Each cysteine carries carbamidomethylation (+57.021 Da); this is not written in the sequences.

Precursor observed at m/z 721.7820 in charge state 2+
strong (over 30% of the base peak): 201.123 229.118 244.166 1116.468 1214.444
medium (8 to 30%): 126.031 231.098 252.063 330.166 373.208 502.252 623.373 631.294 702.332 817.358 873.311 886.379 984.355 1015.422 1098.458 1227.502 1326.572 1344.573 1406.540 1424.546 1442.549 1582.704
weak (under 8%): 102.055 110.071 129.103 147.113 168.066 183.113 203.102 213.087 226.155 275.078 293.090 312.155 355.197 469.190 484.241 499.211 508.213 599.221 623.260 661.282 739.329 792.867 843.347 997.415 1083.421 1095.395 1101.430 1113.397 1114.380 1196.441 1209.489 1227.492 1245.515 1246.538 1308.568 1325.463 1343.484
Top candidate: VETES[Phospho]DAEEEPK - 0.99
Mods: phosphorylation on S5
Formula: C55H88N13O30P
Calculated mass: 1441.5498 Da
Share of listed intensity explained: 72%
Protein: Nucleolar protein 56 (A0A913Y311)
Annotation: 102.055: imm E, 129.103: y(1)-H2O, 147.113: y(1), 201.123: a(2), 203.102: internal ET-CO, 213.087: internal ET-H2O, 226.155: y(2)-H2O, 229.118: b(2), 231.098: internal ET, 244.166: y(2), 312.155: b(3)-H2O, 330.166: b(3), 355.197: y(3)-H2O, 373.208: y(3), 484.241: y(4)-H2O, 502.252: y(4), 508.213: y(9)-H3PO4²⁺, 623.260: y(11)-H3PO4²⁺, 631.294: y(5), 702.332: y(6), 817.358: y(7), 886.379: y(8)-H3PO4, 984.355: y(8), 1015.422: y(9)-H3PO4, 1095.395: y(9)-H2O, 1101.430: b(10)-H3PO4, 1113.397: y(9), 1116.468: y(10)-H3PO4, 1196.441: y(10)-H2O, 1214.444: y(10), 1245.515: y(11)-H3PO4, 1343.484: y(11), 1442.549: precursor

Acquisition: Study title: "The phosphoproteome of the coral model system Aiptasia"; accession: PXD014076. Organism of origin: Exaiptasia diaphana. The sample: material: whole anemones; extract: TiO2 phosphopeptide enrichment after high pH fractionation. Digestion of the proteins employed trypsin. The peak lists were processed by MaxQuant, which moves fragments of known charge to their 1+ m/z.